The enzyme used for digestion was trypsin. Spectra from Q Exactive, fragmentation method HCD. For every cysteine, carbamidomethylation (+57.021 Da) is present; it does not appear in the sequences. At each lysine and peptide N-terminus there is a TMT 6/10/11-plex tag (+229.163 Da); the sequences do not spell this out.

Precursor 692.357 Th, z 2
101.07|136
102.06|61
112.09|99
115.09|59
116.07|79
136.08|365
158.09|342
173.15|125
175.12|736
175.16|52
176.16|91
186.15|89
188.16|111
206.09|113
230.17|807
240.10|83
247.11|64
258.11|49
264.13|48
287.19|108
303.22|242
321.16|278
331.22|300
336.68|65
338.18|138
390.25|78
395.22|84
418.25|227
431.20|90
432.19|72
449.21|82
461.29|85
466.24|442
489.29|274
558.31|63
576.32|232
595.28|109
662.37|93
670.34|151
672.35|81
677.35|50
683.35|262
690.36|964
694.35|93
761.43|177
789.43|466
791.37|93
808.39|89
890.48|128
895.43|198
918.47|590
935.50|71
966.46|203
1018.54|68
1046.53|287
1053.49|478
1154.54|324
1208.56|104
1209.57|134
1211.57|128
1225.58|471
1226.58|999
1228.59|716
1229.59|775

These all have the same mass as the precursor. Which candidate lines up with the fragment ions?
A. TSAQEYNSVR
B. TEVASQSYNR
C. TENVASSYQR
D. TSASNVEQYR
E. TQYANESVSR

Candidate D: TSASNVEQYR. Matched b and y ions stand at 7 for A, 3 for B, 5 for C, 17 for D and 3 for E.

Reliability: firm
Assigned peaks:
  690.36 b5
  230.17 intact tag
  175.12 y1
  918.47 b7
  1053.49 y9
  789.43 b6
  466.24 y3
  136.08 immonium Y
  158.09 y1-NH3
  331.22 b1
  1046.53 b8
  321.16 y2-NH3
  489.29 b3
  683.35 parent-H2O²⁺
  303.22 a1
  576.32 b4
  418.25 b2
  966.46 y8
  895.43 y7
  761.43 a6
  338.18 y2
  101.07 immonium Q
  890.48 a7
  595.28 y4
  112.09 immonium R-NH3
  694.35 y5
  662.37 a5
  791.37 y6-NH3
  808.39 y6
  461.29 a3
  240.10 internal-EQ-H2O
  449.21 y3-NH3
  672.35 b5-H2O
  390.25 a2
  1018.54 a8
  558.31 b4-H2O
  102.06 immonium E
  258.11 internal-EQ